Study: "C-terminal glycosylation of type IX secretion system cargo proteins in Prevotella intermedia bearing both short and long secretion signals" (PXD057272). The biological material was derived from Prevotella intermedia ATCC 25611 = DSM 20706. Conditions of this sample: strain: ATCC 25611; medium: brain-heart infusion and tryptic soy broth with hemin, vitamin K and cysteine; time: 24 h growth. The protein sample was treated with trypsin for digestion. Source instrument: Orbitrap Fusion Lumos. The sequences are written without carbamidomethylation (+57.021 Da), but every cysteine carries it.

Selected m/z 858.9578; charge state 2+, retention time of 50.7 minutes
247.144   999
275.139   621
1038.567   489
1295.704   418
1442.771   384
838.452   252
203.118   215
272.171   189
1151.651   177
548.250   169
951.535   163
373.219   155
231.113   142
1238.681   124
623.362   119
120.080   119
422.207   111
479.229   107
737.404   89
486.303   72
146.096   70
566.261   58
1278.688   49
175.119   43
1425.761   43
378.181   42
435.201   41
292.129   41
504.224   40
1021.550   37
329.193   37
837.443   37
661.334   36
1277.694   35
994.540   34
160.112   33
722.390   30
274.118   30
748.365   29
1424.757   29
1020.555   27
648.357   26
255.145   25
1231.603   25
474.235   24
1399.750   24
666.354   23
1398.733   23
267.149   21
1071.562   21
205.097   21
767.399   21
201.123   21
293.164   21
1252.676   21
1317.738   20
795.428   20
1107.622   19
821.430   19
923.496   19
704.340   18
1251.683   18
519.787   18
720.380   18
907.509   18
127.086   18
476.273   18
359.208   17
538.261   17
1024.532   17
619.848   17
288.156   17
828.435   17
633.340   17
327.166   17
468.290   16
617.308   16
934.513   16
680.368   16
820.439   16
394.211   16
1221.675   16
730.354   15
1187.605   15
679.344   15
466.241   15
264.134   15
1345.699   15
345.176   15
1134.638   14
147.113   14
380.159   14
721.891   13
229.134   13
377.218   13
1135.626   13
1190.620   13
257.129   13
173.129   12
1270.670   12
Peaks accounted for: y1+ +R = 175.119, y2+ +P = 272.171, y3+ +T = 373.219, y4+ +L = 486.303, y5+ +H = 623.362, y6+ +N = 737.404, y7+ +T = 838.452, y8+ +I = 951.535, y8++ = 476.273, y9+ +S = 1038.567, y9++ = 519.787, y10+ +L = 1151.651, y11+ +S = 1238.681, y11++ = 619.848, y12+ +G = 1295.704, y12++ = 648.357, y13+ +F = 1442.771, y13++ = 721.891, y14++ +F = 795.428, b2+ +[Delta:H(2)C(2)]-TF = 275.139, b3+ +F = 422.207, b4+ +G = 479.229, b5+ +S = 566.261, b6+ +L = 679.344, b11+ = 1231.603, y2-NH3+ = 255.145, y4-H2O+ = 468.290, y6-NH3+ = 720.380, y7-H2O+ = 820.439, y7-NH3+ = 821.430, y8-NH3+ = 934.513, y9-H2O+ = 1020.555, y9-NH3+ = 1021.550, y12-H2O+ = 1277.694, y12-NH3+ = 1278.688, y13-H2O+ = 1424.757, b2-H2O+ = 257.129, b5-H2O+ = 548.250, b6-H2O+ = 661.334, b7-H2O+ = 748.365, a2+ = 247.144, a3+ = 394.211, a5+ = 538.261, internal-SL-CO = 173.129, internal-SL = 201.123, internal-FG = 205.097, internal-FGS-H2O = 274.118, internal-SLS = 288.156, internal-FGS = 292.129, internal-GSLS = 345.176, internal-ITNH = 466.241, imm F = 120.080, y13-H2O+ iso1 = 1425.761
Possible sequences: {"[Delta:H(2)C(2)]-TFFGSLSITNHLTPR": 0.85}
Mods: an acetaldehyde adduct on the N-terminus
Calculated monoisotopic mass: 1715.8995 Da
Precursor error: +0.9 ppm
Bond coverage: 14 of 14
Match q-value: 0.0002
Precursor neutral mass: 1715.901 Da
Order taken from the database: none